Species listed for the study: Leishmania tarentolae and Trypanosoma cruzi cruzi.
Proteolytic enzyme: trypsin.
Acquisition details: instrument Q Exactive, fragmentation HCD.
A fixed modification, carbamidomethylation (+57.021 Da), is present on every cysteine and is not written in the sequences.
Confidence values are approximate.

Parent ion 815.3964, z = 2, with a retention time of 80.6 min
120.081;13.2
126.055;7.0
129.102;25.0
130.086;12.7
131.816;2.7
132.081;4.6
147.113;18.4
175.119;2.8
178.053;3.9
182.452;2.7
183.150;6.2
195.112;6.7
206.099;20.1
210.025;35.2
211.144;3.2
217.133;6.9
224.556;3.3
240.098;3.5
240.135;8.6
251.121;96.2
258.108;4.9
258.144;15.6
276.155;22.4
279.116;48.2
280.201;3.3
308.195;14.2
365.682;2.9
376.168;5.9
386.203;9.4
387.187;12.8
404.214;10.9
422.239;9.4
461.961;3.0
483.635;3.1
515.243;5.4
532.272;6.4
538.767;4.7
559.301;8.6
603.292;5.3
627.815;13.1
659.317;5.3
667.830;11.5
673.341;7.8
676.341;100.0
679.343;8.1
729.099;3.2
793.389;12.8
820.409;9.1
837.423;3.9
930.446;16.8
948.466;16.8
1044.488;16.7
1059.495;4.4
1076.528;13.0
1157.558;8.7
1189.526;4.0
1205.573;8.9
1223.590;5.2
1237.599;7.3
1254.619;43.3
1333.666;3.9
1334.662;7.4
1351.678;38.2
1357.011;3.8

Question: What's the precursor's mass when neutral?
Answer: A neutral mass of 1628.778 Da follows from (m/z − 1.00728) × 2.

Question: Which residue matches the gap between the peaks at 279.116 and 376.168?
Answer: gap=97.052; residue=proline (P); residue mass=97.053

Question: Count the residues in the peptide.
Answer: Peptide length = 13 residues.

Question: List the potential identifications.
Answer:
1. MFPPINHNFQQEK | 99%

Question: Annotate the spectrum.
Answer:
- 120.081: imm(F)
- 129.102: y1-H2O+
- 130.086: y1-NH3+
- 147.113: y1+
- 183.150: internal-PI-CO
- 195.112: internal-PP
- 211.144: internal-PI
- 240.098: internal-QE-H2O
- 251.121: a2+
- 258.108: internal-QE
- 258.144: y2-H2O+
- 276.155: y2+
- 279.116: b2+
- 308.195: internal-PPI
- 376.168: b3+
- 386.203: y3-H2O+
- 387.187: y3-NH3+
- 404.214: y3+
- 422.239: internal-PPIN
- 515.243: y4-NH3+
- 532.272: y4+
- 559.301: internal-PPINH
- 627.815: y10++
- 667.830: y11-NH3++
- 673.341: internal-PPINHN
- 676.341: y11++
- 679.343: y5+
- 793.389: y6+
- 930.446: y7+
- 1044.488: y8+
- 1157.558: y9+
- 1237.599: y10-NH3+
- 1254.619: y10+
- 1333.666: y11-H2O+
- 1334.662: y11-NH3+
- 1351.678: y11+

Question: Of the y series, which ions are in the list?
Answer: y1, y2, y3, y4, y5, y6, y7, y8, y9, y10 and y11.

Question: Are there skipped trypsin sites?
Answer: Missed cleavages: none.

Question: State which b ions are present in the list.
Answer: b2 and b3.

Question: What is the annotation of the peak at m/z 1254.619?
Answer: m/z 1254.619, ion y10+, the last 10 residues (PINHNFQQEK), charge 1+.